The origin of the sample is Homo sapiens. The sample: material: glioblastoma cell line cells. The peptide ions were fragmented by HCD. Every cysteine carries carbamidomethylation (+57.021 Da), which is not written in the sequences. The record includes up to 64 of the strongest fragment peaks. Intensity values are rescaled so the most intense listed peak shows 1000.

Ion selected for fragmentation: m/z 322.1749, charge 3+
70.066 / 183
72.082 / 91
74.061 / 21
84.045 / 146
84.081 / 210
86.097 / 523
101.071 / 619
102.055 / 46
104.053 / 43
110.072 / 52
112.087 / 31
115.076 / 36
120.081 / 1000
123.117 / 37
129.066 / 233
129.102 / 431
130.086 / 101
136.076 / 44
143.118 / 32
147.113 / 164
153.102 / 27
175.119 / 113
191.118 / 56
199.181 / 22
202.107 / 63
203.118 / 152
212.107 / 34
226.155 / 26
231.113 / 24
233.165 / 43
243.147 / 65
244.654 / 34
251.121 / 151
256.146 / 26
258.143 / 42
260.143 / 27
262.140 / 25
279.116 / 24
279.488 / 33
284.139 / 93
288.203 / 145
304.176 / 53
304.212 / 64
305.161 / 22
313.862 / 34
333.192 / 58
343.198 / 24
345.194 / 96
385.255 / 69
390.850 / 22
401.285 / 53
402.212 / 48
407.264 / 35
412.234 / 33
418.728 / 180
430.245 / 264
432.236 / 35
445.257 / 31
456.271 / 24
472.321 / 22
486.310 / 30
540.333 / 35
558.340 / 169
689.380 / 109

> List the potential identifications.
1) GAFMKPWK (secure)

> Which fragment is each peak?
  70.066 P immonium
  74.061 y(1)^2
  84.081 K-NH3 immonium
  101.071 a(2)
  104.053 M immonium
  120.081 F immonium
  129.066 b(2)
  129.102 y(1)-H2O
  130.086 y(1)-NH3
  147.113 y(1)
  226.155 internal KP
  251.121 internal FM-CO
  256.146 internal PW-CO
  260.143 internal MK
  279.116 internal FM
  279.488 y(6)^3
  284.139 internal PW
  333.192 y(2)
  345.194 y(5)^2
  412.234 y(3)-H2O
  418.728 y(6)^2
  430.245 y(3)
  540.333 y(4)-H2O
  558.340 y(4)
  689.380 y(5)